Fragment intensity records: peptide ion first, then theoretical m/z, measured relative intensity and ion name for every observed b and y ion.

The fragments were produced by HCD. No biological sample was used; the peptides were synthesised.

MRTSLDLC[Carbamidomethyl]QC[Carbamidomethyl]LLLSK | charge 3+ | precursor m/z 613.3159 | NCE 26
* {704.340, 1.000} [b6]
* {817.424, 0.750} [b7]
* {861.486, 0.600} [y7]
* {234.145, 0.520} [y2]
* {733.428, 0.520} [y6]
* {347.229, 0.380} [y3]
* {511.262, 0.300} [y8++]
* {460.313, 0.260} [y4]
* {1021.517, 0.260} [y8]
* {573.397, 0.220} [y5]
* {409.215, 0.210} [b7++]
* {633.275, 0.170} [b10++]
* {147.113, 0.150} [y1]
* {977.454, 0.150} [b8]
* {352.673, 0.140} [b6++]
* {589.313, 0.120} [b5]
* {689.817, 0.110} [b11++]
* {489.231, 0.100} [b8++]
* {553.260, 0.080} [b9++]
* {567.804, 0.080} [y9++]
* {431.247, 0.070} [y7++]
* {746.359, 0.070} [b12++]
* {1105.513, 0.070} [b9]
* {476.229, 0.060} [b4]
* {367.217, 0.050} [y6++]
* {288.149, 0.020} [b2]
* {1134.601, 0.020} [y9]
* {1265.544, 0.020} [b10]

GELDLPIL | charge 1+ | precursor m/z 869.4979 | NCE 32
* {342.239, 1.000} [y3]
* {415.182, 0.510} [b4]
* {187.071, 0.280} [b2]
* {300.155, 0.240} [b3]
* {528.266, 0.150} [b5]
* {245.186, 0.110} [y2]
* {625.319, 0.090} [b6]
* {455.323, 0.070} [y4]
* {738.403, 0.060} [b7]

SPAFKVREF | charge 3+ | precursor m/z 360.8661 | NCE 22
* {497.279, 1.000} [y8++]
* {448.753, 0.800} [y7++]
* {413.235, 0.139} [y6++]
* {550.298, 0.139} [y4]
* {678.393, 0.108} [y5]
* {185.092, 0.062} [b2]
* {339.700, 0.062} [y5++]
* {451.230, 0.062} [y3]
* {825.462, 0.062} [y6]
* {166.086, 0.015} [y1]
* {256.129, 0.015} [b3]
* {896.499, 0.015} [y7]

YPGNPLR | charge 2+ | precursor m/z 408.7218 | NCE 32
* {556.320, 1.000} [y5]
* {327.190, 0.750} [y6++]
* {653.373, 0.630} [y6]
* {385.256, 0.300} [y3]
* {499.299, 0.210} [y4]
* {175.119, 0.150} [y1]
* {261.123, 0.050} [b2]
* {288.203, 0.030} [y2]
* {318.145, 0.010} [b3]
* {432.188, 0.010} [b4]

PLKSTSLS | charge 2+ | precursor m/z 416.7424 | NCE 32
* {106.050, 1.000} [y1]
* {614.351, 0.750} [b6]
* {622.341, 0.460} [y6]
* {211.144, 0.410} [b2]
* {219.134, 0.390} [y2]
* {735.425, 0.380} [y7]
* {339.239, 0.350} [b3]
* {426.271, 0.240} [b4]
* {727.435, 0.160} [b7]
* {364.221, 0.090} [b7++]
* {527.319, 0.070} [b5]
* {307.679, 0.060} [b6++]

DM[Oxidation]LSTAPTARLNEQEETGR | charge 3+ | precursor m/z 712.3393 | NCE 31
* {880.432, 1.000} [y16++]
* {936.974, 0.770} [y17++]
* {750.874, 0.660} [y13++]
* {836.916, 0.560} [y15++]
* {263.070, 0.530} [b2]
* {786.392, 0.310} [y14++]
* {376.154, 0.140} [b3]
* {333.188, 0.030} [y3]
* {462.231, 0.030} [y4]
* {463.186, 0.030} [b4]
* {719.332, 0.020} [y6]
* {175.119, 0.010} [y1]
* {635.271, 0.010} [b6]
* {1075.501, 0.010} [y9]

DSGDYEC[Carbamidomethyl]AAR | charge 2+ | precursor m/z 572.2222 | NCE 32
* {769.330, 1.000} [y6]
* {606.266, 0.990} [y5]
* {941.378, 0.850} [y8]
* {477.224, 0.840} [y4]
* {203.066, 0.410} [b2]
* {884.357, 0.380} [y7]
* {375.115, 0.260} [b4]
* {317.193, 0.210} [y3]
* {175.119, 0.190} [y1]
* {260.088, 0.190} [b3]
* {246.156, 0.160} [y2]
* {385.169, 0.110} [y6++]
* {538.178, 0.030} [b5]
* {667.221, 0.020} [b6]
* {1028.410, 0.020} [y9]
* {303.637, 0.010} [y5++]
* {442.682, 0.010} [y7++]
* {514.709, 0.010} [y9++]

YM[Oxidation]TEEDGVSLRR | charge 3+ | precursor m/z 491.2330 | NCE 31
* {581.297, 1.000} [y10++]
* {344.217, 0.430} [y6++]
* {654.814, 0.190} [y11++]
* {530.773, 0.160} [y9++]
* {466.251, 0.140} [y8++]
* {311.106, 0.080} [b2]
* {401.730, 0.080} [y7++]
* {175.119, 0.070} [y1]
* {687.426, 0.020} [y6]

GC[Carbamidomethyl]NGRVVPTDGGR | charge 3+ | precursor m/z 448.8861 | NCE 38
* {289.162, 1.000} [y3]
* {602.289, 0.910} [y6]
* {545.225, 0.560} [b5]
* {505.237, 0.430} [y5]
* {644.293, 0.330} [b6]
* {404.189, 0.260} [y4]
* {175.119, 0.250} [y1]
* {564.299, 0.190} [y11++]
* {218.059, 0.140} [b2]
* {743.362, 0.140} [b7]
* {273.116, 0.110} [b5++]
* {301.648, 0.110} [y6++]
* {507.278, 0.060} [y10++]
* {701.358, 0.050} [y7]
* {800.426, 0.050} [y8]
* {232.140, 0.020} [y2]

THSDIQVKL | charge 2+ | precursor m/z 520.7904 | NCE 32
* {239.114, 1.000} [b2]
* {682.315, 0.760} [b6]
* {260.197, 0.670} [y2]
* {802.467, 0.650} [y7]
* {781.384, 0.480} [b7]
* {554.257, 0.360} [b5]
* {470.267, 0.290} [y8++]
* {441.173, 0.230} [b4]
* {359.265, 0.130} [y3]
* {326.146, 0.100} [b3]
* {600.408, 0.100} [y5]
* {715.435, 0.080} [y6]
* {341.661, 0.060} [b6++]
* {487.324, 0.040} [y4]
* {132.102, 0.030} [y1]
* {455.243, 0.030} [b8++]